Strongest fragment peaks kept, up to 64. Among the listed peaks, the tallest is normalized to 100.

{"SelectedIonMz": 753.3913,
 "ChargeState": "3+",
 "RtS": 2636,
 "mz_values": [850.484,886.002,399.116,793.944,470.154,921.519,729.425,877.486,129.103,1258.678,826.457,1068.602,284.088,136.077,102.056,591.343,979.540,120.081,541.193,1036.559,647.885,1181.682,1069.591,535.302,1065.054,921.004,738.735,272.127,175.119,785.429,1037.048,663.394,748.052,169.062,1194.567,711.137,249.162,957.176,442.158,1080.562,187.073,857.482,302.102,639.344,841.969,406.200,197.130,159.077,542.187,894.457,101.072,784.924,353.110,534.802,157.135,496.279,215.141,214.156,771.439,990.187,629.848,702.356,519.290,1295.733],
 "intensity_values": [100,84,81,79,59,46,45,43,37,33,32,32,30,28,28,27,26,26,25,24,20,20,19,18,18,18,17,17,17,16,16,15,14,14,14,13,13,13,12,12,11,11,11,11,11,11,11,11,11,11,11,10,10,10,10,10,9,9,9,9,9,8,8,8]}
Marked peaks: {"y_1": 175.119, "y_4": 535.302, "y_5": 663.394, "y_6": 826.457, "y_8": 1068.602, "y_8++": 534.802, "y_9": 1181.682, "y_9++": 591.343, "y_10++": 647.885, "y_11++": 729.425, "y_12++": 793.944, "y_13++": 850.484, "y_14++": 886.002, "y_15++": 921.519, "y_17++": 1036.559, "y_18++": 1065.054, "b_2": 187.073, "b_3": 302.102, "y_12-H2O++": 784.924, "y_12-NH3++": 785.429, "y_13-NH3++": 841.969, "y_14-NH3++": 877.486, "b_2-H2O": 169.062, "b_3-H2O": 284.088, "b_4-H2O": 399.116, "b_5-H2O": 470.154, "b_6-H2O": 541.193, "a_1": 102.056, "a_2": 159.077, "internal LEY": 406.200, "internal INKY": 519.290, "immonium F": 120.081, "immonium Y": 136.077}
Possible identities:
1) EGDDAALEYLINKYKNFVR [99%]
Modified residues: none
Elemental formula: C102H156N26O32
Precursor error: +6.3 ppm
Bond coverage: 15 of 18
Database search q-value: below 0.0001

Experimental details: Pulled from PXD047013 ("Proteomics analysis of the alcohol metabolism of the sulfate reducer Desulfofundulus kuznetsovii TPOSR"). The analysed material came from Desulfofundulus sp. TPOSR. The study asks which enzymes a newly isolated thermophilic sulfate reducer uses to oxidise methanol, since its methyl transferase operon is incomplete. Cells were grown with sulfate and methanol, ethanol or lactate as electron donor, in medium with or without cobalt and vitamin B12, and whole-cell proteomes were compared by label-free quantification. Recorded for this sample: strain: TPOSR (DSM 110707); genome: GCF_011393055.1; material: cells; treatment: lactate (20 mM) as electron donor; time: mid-exponential phase. Proteolysis: trypsin. The fragmentation method was HCD, and the measurements were made on Orbitrap Exploris 480.